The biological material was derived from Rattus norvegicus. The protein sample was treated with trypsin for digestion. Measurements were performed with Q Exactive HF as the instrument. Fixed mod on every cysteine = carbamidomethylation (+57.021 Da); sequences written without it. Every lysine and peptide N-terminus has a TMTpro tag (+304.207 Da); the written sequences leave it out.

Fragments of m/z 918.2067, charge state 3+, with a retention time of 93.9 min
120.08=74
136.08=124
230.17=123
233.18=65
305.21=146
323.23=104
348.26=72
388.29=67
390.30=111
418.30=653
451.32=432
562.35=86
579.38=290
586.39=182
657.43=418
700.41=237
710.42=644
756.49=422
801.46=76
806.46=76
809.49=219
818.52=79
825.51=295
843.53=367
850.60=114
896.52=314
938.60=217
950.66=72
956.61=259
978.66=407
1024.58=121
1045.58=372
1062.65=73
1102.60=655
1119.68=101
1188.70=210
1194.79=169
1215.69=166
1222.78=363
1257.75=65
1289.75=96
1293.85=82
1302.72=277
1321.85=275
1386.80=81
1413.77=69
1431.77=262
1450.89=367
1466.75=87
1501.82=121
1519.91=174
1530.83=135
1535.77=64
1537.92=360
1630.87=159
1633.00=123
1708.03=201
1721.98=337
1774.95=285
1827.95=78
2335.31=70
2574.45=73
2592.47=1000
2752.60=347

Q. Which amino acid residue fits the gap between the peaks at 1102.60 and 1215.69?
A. The interval measures 113.09 and matches leucine or isoleucine (L/I), residue mass 113.08.

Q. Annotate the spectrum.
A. 120.08 (immonium F) | 305.21 (cleaved tag) | 390.30 (a1) | 418.30 (b1) | 700.41 (y6) | 801.46 (y7) | 850.60 (b2) | 950.66 (a3) | 978.66 (b3) | 1045.58 (y9) | 1102.60 (y10) | 1194.79 (a5) | 1215.69 (y11) | 1222.78 (b5) | 1289.75 (b18²⁺) | 1293.85 (a6) | 1302.72 (y12) | 1321.85 (b6) | 1431.77 (y13) | 1450.89 (b7) | 1519.91 (b8-H2O) | 1530.83 (y14) | 1537.92 (b8) | 1633.00 (b9-H2O) | 1708.03 (b10) | 1774.95 (y16) | 2335.31 (y18) | 2752.60 (precursor)

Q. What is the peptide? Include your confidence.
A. LKQPFVESLGPFTPAIFPR 99%

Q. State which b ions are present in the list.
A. b1, b2, b3, b5, b6, b7, b8, b10 and b18.